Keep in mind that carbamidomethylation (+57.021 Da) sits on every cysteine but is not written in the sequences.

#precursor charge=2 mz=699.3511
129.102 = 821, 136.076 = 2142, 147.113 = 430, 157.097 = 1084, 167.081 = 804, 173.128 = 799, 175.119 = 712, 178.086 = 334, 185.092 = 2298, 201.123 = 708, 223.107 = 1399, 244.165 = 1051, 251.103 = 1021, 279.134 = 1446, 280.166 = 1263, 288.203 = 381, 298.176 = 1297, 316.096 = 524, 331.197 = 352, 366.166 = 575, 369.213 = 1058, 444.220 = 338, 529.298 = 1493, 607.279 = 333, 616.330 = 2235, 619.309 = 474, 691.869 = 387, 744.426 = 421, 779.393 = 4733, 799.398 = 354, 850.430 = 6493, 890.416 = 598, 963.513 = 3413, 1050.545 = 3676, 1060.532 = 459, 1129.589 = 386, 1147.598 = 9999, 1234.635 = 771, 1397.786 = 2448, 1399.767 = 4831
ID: YSPSLAYSPTSPK
Certainty: 0.99
Other candidates: nothing close
Monoisotopic mass: 1396.6874 Da | Backbone bonds with an ion: 11 of 12 | Neutral mass: 1396.688 Da | Order taken from the database: P9-T10
Annotation:
m/z 1147.598: y11
m/z 850.430: y8
m/z 779.393: y7
m/z 1050.545: y10
m/z 963.513: y9
m/z 185.092: int SP
m/z 616.330: y6
m/z 136.076: imm. Y
m/z 529.298: y5
m/z 223.107: a2
m/z 298.176: int PSL
m/z 280.166: int PSL-H2O
m/z 157.097: int SP-CO
m/z 369.213: int PSLA
m/z 244.165: y2
m/z 251.103: b2
m/z 129.102: y1-H2O
m/z 167.081: int SP-H2O
m/z 173.128: int SL-CO
m/z 1234.635: y12
m/z 201.123: int SL
m/z 619.309: b6
m/z 147.113: y1
m/z 1129.589: y11-H2O
m/z 331.197: y3

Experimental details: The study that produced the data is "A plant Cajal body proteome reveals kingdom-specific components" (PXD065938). This one is from Nicotiana benthamiana. Sample conditions: material: leaf nuclear fractions and isolated Cajal bodies; extract: fluorescence-activated sorted nuclei and particles, crosslink reversed; method: label-free, Orbitrap Exploris 480, top20 HCD; pooled peak list. Proteolytic enzyme: trypsin. Fragment peaks have been charge-reduced to 1+ wherever their charge could be determined.